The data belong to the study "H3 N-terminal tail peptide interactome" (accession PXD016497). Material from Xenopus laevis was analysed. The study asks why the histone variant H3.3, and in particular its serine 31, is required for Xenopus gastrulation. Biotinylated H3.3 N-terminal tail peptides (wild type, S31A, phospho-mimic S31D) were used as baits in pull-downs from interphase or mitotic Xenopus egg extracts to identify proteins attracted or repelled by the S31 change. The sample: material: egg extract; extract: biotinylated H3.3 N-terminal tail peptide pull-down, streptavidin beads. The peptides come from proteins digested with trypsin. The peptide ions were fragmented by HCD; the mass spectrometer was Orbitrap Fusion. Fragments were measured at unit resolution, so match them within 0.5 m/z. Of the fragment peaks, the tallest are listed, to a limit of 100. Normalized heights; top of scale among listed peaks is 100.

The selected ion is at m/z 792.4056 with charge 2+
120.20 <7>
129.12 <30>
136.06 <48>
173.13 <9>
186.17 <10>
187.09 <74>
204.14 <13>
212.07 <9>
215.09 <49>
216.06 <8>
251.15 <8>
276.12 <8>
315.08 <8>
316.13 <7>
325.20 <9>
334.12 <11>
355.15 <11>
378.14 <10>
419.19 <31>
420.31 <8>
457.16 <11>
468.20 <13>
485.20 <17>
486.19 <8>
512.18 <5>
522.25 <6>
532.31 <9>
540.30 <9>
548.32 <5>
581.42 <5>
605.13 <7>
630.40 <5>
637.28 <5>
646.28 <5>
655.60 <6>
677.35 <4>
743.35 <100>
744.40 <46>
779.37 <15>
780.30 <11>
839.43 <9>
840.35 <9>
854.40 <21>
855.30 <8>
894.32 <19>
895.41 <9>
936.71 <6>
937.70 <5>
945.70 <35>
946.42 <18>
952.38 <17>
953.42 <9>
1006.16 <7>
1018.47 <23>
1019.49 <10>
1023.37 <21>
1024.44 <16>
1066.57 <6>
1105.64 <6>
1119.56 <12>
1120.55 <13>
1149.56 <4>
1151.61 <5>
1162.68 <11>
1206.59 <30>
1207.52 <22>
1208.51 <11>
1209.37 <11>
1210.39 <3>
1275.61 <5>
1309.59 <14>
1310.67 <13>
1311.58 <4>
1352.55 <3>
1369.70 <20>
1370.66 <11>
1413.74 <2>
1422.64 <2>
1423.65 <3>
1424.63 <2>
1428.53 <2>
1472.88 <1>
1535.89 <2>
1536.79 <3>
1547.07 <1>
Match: TLYSTFQPNISQGK
Assignment confidence: almost certain
Could also be: n/a
Calculated monoisotopic mass: 1582.7991 Da | Stretches of unproven order: T1-L2, F6-Q7, S11-Q12, G13-K14
Peak annotations:
204.14: y2 +GK
419.19: y4 +SQ
532.31: y5 +I
646.28: y6 +N
743.35: y7 +P
1018.47: y9 +FQ
1119.56: y10 +T
1206.59: y11 +S
1369.70: y12 +Y
215.09: b2 +TL
378.14: b3 +Y
129.12: y1-H2O
186.17: y2-H2O
315.08: y3-NH3
854.40: y8-NH3
548.32: b5-H2O
187.09: a2
120.20: F immonium
136.06: Y immonium
420.31: y4 13C
744.40: y7 13C
855.30: y8-NH3 13C
1019.49: y9 13C
1207.52: y11 13C
1370.66: y12 13C